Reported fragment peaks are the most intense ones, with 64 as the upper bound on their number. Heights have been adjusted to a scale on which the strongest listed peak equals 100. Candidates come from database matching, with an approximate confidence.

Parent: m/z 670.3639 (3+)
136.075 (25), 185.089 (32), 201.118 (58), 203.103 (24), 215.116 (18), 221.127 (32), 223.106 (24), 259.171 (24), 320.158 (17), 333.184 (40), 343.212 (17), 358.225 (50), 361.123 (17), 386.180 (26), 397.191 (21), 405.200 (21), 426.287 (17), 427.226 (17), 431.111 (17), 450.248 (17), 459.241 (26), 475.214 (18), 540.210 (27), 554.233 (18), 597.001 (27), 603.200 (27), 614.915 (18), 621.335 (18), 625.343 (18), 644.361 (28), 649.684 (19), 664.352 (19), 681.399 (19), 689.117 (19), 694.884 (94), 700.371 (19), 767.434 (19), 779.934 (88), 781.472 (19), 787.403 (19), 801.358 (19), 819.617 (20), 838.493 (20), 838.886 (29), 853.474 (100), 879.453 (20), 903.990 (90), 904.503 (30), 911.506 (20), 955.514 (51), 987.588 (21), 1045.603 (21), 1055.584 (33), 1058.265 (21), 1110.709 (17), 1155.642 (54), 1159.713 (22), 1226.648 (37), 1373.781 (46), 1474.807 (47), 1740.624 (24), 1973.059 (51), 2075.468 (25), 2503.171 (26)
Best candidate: TTTFAVTSILRVAAEDWK
Probability: 0.90
PTMs: none
Precursor error: +3.4 ppm
Intensity explained: 29%
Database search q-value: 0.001
Protein's organism: Homo sapiens
Observed mass: 2008.070 Da
Residues the ladder does not order: A5-V6, S8-A13, A14-K18
Peak labels:
185.089 → b2-H2O
203.103 → b2
320.158 → internal TFA
621.335 → b6
644.361 → y11++
664.352 → p-H2O+++
681.399 → b13++
694.884 → y12++
779.934 → y14++
853.474 → y15++
903.990 → y16++
904.503 → b9-H2O

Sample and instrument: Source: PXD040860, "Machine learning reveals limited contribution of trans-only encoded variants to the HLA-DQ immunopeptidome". Sample from Homo sapiens. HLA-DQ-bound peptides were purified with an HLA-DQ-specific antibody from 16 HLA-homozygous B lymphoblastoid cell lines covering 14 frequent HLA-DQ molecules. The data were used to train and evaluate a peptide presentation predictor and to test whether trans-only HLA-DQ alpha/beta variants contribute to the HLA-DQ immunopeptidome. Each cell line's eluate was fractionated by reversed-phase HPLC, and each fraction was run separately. Sample details: run type: fraction series; strain: IHW09013; material: HLA-homozygous B lymphoblastoid cells; medium: RPMI with 15% fetal bovine serum and sodium pyruvate; extract: HLA-DQ-bound peptides (SPVL3 antibody affinity eluate); fraction: RP-HPLC fraction 28. Keep in mind that nobody digested this sample with a protease before measuring it. The data come from TripleTOF 5600.